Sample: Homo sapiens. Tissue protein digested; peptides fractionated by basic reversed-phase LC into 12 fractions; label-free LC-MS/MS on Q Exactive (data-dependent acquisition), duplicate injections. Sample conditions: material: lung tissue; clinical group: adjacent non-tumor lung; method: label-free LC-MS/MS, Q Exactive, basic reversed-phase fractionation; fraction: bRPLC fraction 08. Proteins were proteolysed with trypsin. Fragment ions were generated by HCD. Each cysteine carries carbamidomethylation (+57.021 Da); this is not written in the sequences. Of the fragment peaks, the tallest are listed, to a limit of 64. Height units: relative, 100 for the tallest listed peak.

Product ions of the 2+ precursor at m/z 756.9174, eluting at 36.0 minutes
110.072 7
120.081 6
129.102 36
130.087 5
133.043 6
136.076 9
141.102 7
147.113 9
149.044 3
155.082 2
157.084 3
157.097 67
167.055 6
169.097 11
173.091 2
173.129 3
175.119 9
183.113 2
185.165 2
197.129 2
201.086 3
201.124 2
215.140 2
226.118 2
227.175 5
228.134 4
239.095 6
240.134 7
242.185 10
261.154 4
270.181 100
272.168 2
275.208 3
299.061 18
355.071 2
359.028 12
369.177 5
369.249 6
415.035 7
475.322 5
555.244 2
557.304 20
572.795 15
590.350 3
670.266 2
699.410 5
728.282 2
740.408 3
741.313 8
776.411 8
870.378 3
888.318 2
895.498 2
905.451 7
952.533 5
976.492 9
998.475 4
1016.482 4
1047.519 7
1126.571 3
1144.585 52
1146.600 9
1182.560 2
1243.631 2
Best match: [Carbamyl]-LLVPAAEGEDSLKK (near certain, 99%)
Calculated monoisotopic mass: 1511.8195 Da
Precursor error: +0.5 ppm
Intensity explained: 67%
Bonds covered: 11 of 13
Protein: KH domain-containing RNA-binding protein QKI (QKI, Q96PU8)
Observed mass: 1511.820 Da
Residues the ladder does not order: G8-E9, S11-L12
Assignments: 270.181: b2 | 157.097: b1 | 1144.585: y11 | 129.102: a1 | 572.795: y11^2 | 169.097: internal-PA | 242.185: a2 | 976.492: y9 | 147.113: y1 | 776.411: y7 | 905.451: y8 | 1047.519: y10 | 141.102: internal-PA-28 | 240.134: internal-PAA | 369.249: b3 | 130.087: y1-17 | 369.177: internal-PAAE | 475.322: y4 | 1126.571: y11-18 | 173.129: internal-SL-28 | 201.086: internal-AE | 590.350: y5 | 275.208: y2 | 555.244: internal-PAAEGE | 173.091: internal-AE-28 | 201.124: internal-SL | 183.113: internal-SL-18 | 197.129: internal-VP